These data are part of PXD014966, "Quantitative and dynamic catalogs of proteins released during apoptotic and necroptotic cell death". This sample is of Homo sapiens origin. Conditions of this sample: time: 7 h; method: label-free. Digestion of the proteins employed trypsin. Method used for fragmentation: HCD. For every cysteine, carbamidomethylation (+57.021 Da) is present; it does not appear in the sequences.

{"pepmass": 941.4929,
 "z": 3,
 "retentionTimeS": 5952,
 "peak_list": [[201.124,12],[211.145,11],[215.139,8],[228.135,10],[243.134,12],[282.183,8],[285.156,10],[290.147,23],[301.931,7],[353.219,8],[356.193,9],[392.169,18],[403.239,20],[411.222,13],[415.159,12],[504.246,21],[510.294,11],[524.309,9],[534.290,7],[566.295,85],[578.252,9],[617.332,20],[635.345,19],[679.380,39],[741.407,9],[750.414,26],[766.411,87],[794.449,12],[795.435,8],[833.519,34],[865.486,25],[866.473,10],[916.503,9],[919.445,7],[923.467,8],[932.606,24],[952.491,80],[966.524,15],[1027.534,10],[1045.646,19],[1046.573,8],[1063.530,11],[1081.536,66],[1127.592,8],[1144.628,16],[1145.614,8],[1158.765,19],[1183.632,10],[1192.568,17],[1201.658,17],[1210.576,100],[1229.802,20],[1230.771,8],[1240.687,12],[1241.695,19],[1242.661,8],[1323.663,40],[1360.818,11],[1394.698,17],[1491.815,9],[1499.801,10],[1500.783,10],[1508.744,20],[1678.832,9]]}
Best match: LGLSYTPLAEVGLNALEEWSIYIDR, probability 99%
Modified residues: none; Elemental formula: C130H200N30O40; Precursor mass error: +1.1 ppm; Matched intensity: 63%; Cleavages seen: 14 of 24; Protein: DNA-dependent protein kinase catalytic subunit (PRKDC, P78527); Protein's organism: Homo sapiens
Assigned peaks:
290.147	y2+
566.295	y4+
679.380	y5+
766.411	y6+
952.491	y7+
1081.536	y8+
1210.576	y9+
1323.663	y10+
1394.698	y11+
1508.744	y12+
534.290	b5+
635.345	b6+
1144.628	b11+
1201.658	b12+
1499.801	b15+
1063.530	y8-H2O+
1192.568	y9-H2O+
353.219	b4-H2O+
617.332	b6-H2O+
1183.632	b12-H2O+
201.124	internal LS
211.145	internal PL
215.139	internal LE-CO
228.135	internal LN
243.134	internal LE
282.183	internal PLA
285.156	internal GLN
356.193	internal GLNA
411.222	internal PLAE
510.294	internal PLAEV